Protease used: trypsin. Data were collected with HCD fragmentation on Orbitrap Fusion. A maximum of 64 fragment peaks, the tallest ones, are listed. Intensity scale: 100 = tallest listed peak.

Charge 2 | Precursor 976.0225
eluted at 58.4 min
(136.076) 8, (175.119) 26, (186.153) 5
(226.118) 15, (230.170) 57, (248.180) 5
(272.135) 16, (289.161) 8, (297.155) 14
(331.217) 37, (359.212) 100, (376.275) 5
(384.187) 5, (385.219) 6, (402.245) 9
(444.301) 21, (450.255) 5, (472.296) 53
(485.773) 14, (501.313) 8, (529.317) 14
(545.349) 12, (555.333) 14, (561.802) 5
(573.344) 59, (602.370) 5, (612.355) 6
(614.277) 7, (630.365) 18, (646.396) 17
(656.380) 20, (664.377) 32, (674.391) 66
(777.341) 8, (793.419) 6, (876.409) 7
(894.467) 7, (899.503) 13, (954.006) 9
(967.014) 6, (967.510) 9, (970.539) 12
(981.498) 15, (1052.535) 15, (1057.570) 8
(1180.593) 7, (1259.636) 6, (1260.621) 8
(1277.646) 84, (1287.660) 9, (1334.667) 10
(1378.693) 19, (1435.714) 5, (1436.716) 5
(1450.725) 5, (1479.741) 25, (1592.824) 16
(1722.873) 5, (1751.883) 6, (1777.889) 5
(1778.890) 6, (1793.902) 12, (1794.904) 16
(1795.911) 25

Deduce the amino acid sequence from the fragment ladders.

The precursor has m/z 976.0225 and charge 2+, which gives a neutral mass of 1950.030 Da.

Reading the y ions from the C-terminus, with water plus a proton (19.018) as the start:
y1 175.119: +156.101 = R
y2 289.161: +114.042 = N
y3 402.245: +113.084 = L/I
y4 501.313: +99.068 = V
y5 664.377: +163.064 = Y
y6 793.419: +129.042 = E
y7 894.467: +101.048 = T
y8 981.498: +87.031 = S
y9 1052.535: +71.037 = A
y10 1180.593: +128.058 = Q
y11 1277.646: +97.053 = P
y12 1378.693: +101.047 = T
y13 1479.741: +101.048 = T
y14 1592.824: +113.083 = L/I
Gap between the last y ion and the whole peptide (MH+): 358.21 = E with the terminal +229.16

b series, read from the N-terminus, beginning at a proton (1.007):
b1 359.212: +358.205 = E with the terminal +229.16
b2 472.296: +113.084 = L/I
b3 573.344: +101.048 = T
b4 674.391: +101.047 = T
b6 899.503: +225.112 = maybe P + Q; order not shown
b7 970.539: +71.036 = A
b8 1057.570: +87.031 = S
b10 1287.660: +230.090 = maybe E + T, or M + V; order not shown
b11 1450.725: +163.065 = Y

Assigned peptide [+229.1629]-ELTTPQASTEYVINR, theoretical mass 1950.026 Da. Note that the steps do not separate L from I.

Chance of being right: 0.99
Ion assignments:
359.212	b1
1277.646	y11
674.391	b4
573.344	b3
230.170	cleaved tag
472.296	b2
331.217	a1
664.377	y5
175.119	y1
1479.741	y13
444.301	a2
656.380	b4-H2O
1378.693	y12
646.396	a4
272.135	y2-NH3
1592.824	y14
226.118	internal PQ
981.498	y8
1052.535	y9
297.155	internal PQA
555.333	b3-H2O
899.503	b6
545.349	a3
970.539	b7
402.245	y3
1287.660	b10
967.510	p-NH3^2
136.076	Imm-Y
289.161	y2
501.313	y4
1057.570	b8
1260.621	y11-NH3
894.467	y7
1180.593	y10
614.277	internal PQASTE
385.219	y3-NH3
793.419	y6
1259.636	y11-H2O
967.014	p-H2O^2
384.187	internal PQAS
1450.725	b11